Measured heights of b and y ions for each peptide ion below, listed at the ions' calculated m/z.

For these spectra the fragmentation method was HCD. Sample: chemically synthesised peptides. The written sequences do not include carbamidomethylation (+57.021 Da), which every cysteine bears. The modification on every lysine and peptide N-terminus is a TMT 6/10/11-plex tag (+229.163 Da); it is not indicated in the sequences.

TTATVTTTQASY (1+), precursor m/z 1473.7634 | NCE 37
331.218	220	b1
432.266	280	b2
503.303	599	b3
604.350	999	b4
703.419	599	b5
804.466	390	b6
905.514	220	b7
1134.620	90	b9

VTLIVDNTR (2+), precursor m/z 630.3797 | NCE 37
175.119	519	y1
276.167	130	y2
329.239	450	b1
390.210	999	y3
430.286	529	b2
505.237	80	y4
543.370	919	b3
656.454	749	b4
717.389	110	y6
755.523	190	b5
830.473	110	y7
870.550	509	b6
931.521	529	y8
984.593	80	b7

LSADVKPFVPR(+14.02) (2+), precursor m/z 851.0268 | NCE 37
189.135	390	y1
286.187	380	y2
343.254	579	b1
385.256	80	y3
430.286	310	b2
493.821	60	y6^2+
501.323	170	b3
532.324	40	y4
536.842	440	b6^2+
543.355	689	y7^2+
585.368	80	b7^2+
600.869	80	y8^2+
616.350	999	b4
629.377	539	y5
636.387	40	y9^2+
658.903	859	b8^2+
679.903	110	y10^2+
708.437	819	b9^2+
715.419	230	b5
756.963	40	b10^2+
986.635	150	y6
1072.677	360	b6
1085.703	589	y7
1200.730	160	y8
1271.767	170	y9
1316.798	140	b8
1358.799	420	y10
1415.866	120	b9
1512.919	80	b10

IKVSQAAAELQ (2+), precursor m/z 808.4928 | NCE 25
147.076	110	y1
260.160	120	y2
343.254	20	b1
389.203	10	y3
460.240	20	y4
507.839	20	b5^2+
531.277	10	y5
543.358	40	b6^2+
578.876	120	b7^2+
614.395	160	b8^2+
678.916	999	b9^2+
735.458	979	b10^2+
1014.671	20	b5
1085.708	20	b6
1156.745	40	b7
1227.782	40	b8
1356.825	60	b9
1469.909	20	b10

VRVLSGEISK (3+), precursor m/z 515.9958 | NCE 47
243.174	410	b2^2+
292.708	50	b3^2+
329.239	230	b1
349.250	30	b4^2+
376.276	460	y1
392.766	40	b5^2+
421.276	80	b6^2+
463.308	999	y2
485.340	70	b2
485.798	390	b7^2+
542.340	30	b8^2+
576.392	190	y3
584.408	20	b3
585.856	20	b9^2+
705.434	30	y4
762.456	60	y5
841.546	40	b6
849.488	70	y6
962.572	30	y7
970.588	190	b7
1061.640	10	y8
1083.672	10	b8
1170.704	10	b9

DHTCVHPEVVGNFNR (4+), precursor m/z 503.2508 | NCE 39
175.119	340	y1
241.632	180	b2^2+
289.162	220	y2
292.156	100	b3^2+
327.159	140	b6^3+
345.197	370	b1
359.510	50	b7^3+
372.171	430	b4^2+
402.524	370	b8^3+
421.705	190	b5^2+
435.547	30	b9^3+
436.230	300	y3
467.741	100	y8^2+
482.256	250	b2
490.234	879	b6^2+
538.761	60	b7^2+
550.273	220	y4
583.304	100	b3
603.282	450	b8^2+
607.295	999	y5
652.816	70	b9^2+
702.351	10	b10^2+
706.363	380	y6
743.334	270	b4
805.432	240	y7
842.403	450	b5
934.474	90	y8
979.462	100	b6
1031.527	70	y9

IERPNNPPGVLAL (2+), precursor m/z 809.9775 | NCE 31
132.102	30	y1
203.139	70	y2
316.223	20	y3
343.254	50	b1
472.297	50	b2
477.272	120	b6^2+
525.798	150	b7^2+
569.366	40	y6
574.333	60	y11^2+
602.835	230	b9^2+
628.398	50	b3
652.370	769	b10^2+
666.419	270	y7
708.912	999	b11^2+
744.430	739	b12^2+
839.494	30	b5
953.537	170	b6
991.557	10	y10
1050.589	10	b7
1147.658	20	y11
1204.664	20	b9
1276.701	40	y12
1303.732	60	b10
1416.816	20	b11

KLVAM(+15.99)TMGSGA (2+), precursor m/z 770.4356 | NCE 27
147.076	80	y2
234.108	70	y3
291.130	100	y4
422.170	130	y5
509.330	220	b5^2+
523.218	100	y6
559.854	689	b6^2+
587.428	170	b1
625.374	829	b7^2+
653.885	719	b8^2+
670.253	40	y7
697.401	999	b9^2+
700.512	110	b2
725.912	669	b10^2+
799.581	240	b3
870.618	140	b4
1017.653	90	b5
1118.701	60	b6
1249.741	50	b7

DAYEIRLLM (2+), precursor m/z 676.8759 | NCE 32
150.058	40	y1
263.142	60	y2
345.197	240	b1
416.234	110	b2
489.266	450	b6^2+
532.328	70	y4
545.808	170	b7^2+
579.298	200	b3
602.350	410	b8^2+
645.412	999	y5
708.340	959	b4
774.454	60	y6
821.424	130	b5
937.518	120	y7
1008.555	430	y8

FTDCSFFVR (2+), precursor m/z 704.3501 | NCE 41
175.119	999	y1
274.187	120	y2
377.239	290	b1
421.256	100	y3
478.286	120	b2
568.324	100	y4
593.313	599	b3
655.356	90	y5
753.344	320	b4
815.387	769	y6
840.376	669	b5
930.414	90	y7
987.444	380	b6
1031.462	190	y8
1134.513	100	b7

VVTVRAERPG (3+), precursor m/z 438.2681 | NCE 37
173.092	919	y2
265.140	10	y5^2+
329.193	290	y3
329.239	769	b1
343.191	40	y6^2+
392.725	60	y7^2+
392.766	190	b5^2+
428.307	999	b2
443.249	90	y8^2+
458.236	220	y4
492.806	679	b7^2+
529.273	849	y5
529.355	899	b3
628.423	110	b4
685.374	20	y6
784.442	10	y7
885.490	20	y8
984.604	40	b7

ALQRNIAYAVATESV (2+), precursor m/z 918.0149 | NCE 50
118.086	291	y1
205.118	266	y2
301.207	999	b1
414.291	734	b2
498.811	784	b7^2+
542.350	670	b3
580.343	480	b8^2+
615.861	190	b9^2+
698.451	139	b4
812.494	126	b5
996.615	152	b7
1159.678	114	b8

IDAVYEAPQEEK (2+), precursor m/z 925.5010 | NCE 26
343.254	270	b1
376.276	330	y1
458.281	649	b2
505.318	180	y2
529.318	240	b3
628.387	679	b4
634.361	90	y3
791.450	320	b5
859.472	999	y5
920.493	679	b6
930.509	619	y6
991.530	899	b7
1059.552	290	y7
1222.615	619	y8
1321.684	150	y9
1345.684	120	b10
1392.721	500	y10
1474.726	200	b11
1507.748	230	y11

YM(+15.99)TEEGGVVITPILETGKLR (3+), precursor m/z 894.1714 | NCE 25
175.119	158	y1
393.234	105	b1
402.269	263	y5^2+
523.332	53	y7^2+
540.269	53	b2
628.400	736	y9^2+
678.924	368	y10^2+
735.466	263	y11^2+
770.359	105	b4
785.000	210	y12^2+
803.530	105	y5
891.556	158	y15^2+
899.402	105	b5
932.573	158	y6
1013.445	315	b7
1020.599	53	y17^2+
1045.657	105	y7
1071.123	53	y18^2+
1112.513	473	b8
1144.640	105	y19^2+
1158.741	53	y8
1211.582	368	b9
1255.794	999	y9
1356.841	315	y10
1425.713	210	b11
1469.925	105	y11